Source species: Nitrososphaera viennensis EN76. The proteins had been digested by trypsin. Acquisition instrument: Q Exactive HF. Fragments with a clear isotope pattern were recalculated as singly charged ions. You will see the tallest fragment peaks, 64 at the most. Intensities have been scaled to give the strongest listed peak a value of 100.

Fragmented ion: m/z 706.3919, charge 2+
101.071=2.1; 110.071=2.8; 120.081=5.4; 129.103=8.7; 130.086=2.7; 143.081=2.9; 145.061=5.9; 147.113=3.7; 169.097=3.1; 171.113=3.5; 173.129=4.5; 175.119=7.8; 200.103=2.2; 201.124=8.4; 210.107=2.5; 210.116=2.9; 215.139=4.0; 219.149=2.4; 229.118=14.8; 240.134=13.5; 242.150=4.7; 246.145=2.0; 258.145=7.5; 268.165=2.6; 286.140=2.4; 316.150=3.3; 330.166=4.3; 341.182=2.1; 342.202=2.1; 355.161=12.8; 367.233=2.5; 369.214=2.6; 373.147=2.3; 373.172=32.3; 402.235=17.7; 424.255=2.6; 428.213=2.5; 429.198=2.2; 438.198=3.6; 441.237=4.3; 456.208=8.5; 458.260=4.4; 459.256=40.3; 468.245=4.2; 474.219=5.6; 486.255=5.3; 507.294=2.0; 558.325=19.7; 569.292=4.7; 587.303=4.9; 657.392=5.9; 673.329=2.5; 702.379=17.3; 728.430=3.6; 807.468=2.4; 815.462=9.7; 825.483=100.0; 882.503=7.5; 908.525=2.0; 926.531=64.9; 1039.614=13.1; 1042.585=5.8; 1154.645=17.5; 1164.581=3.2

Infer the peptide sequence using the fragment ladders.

For precursor m/z 706.3919 and charge 2+: neutral mass 1410.769 Da.

For the y series, read from the C-terminus and start from water plus a proton (19.018):
y1 147.113: +128.095 = K
y? 402.235: +255.122 = a stretch of undetermined residues
y? 459.256: +57.021 = G
y? 558.325: +99.069 = V
y? 657.392: +99.067 = V
y? 728.430: +71.038 = A
y? 825.483: +97.053 = P
y? 926.531: +101.048 = T
y? 1039.614: +113.083 = L/I
y? 1154.645: +115.031 = D
The gap from the last y ion to the whole peptide (MH+) is 257.13, which corresponds to a gap (could be A + W, or E + K, or R + T, in either order)

b series | from N-terminus | start H+ (1.007):
b2 145.061: +144.054 = a gap (could be G + S, in either order)
b3 258.145: +113.084 = L/I
b4 373.172: +115.027 = D
b5 486.255: +113.083 = L/I
b6 587.303: +101.048 = T

Putting the steps together: (144.054 Da)LDLTPAVVG(255.122 Da)K. This is not a full sequence. L = Leu or Ile.

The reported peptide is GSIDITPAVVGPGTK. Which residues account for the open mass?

144.054 = GS (calculated 144.053)
255.122 = PGT (calculated 255.122)
Its calculated mass is 1410.772 Da, and the precursor gives 1410.769.

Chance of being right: 99%
Assigned peaks:
m/z 129.103: y1-H2O
m/z 130.086: y1-NH3
m/z 145.061: b2
m/z 147.113: y1
m/z 169.097: internal PA
m/z 171.113: internal AV
m/z 173.129: internal SI-CO
m/z 201.124: internal SI
m/z 215.139: internal IT
m/z 229.118: internal ID
m/z 240.134: b3-H2O
m/z 258.145: b3
m/z 268.165: internal PAV
m/z 316.150: internal SID
m/z 330.166: internal DIT
m/z 342.202: internal IDI
m/z 355.161: b4-H2O
m/z 367.233: internal PAVV
m/z 369.214: internal TPAV
m/z 373.172: b4
m/z 402.235: y4
m/z 424.255: internal PAVVG
m/z 458.260: a5
m/z 459.256: y5
m/z 468.245: b5-H2O
m/z 486.255: b5
m/z 558.325: y6
m/z 569.292: b6-H2O
m/z 587.303: b6
m/z 657.392: y7
m/z 728.430: y8
m/z 807.468: y9-H2O
m/z 825.483: y9
m/z 908.525: y10-H2O
m/z 926.531: y10
m/z 1039.614: y11
m/z 1154.645: y12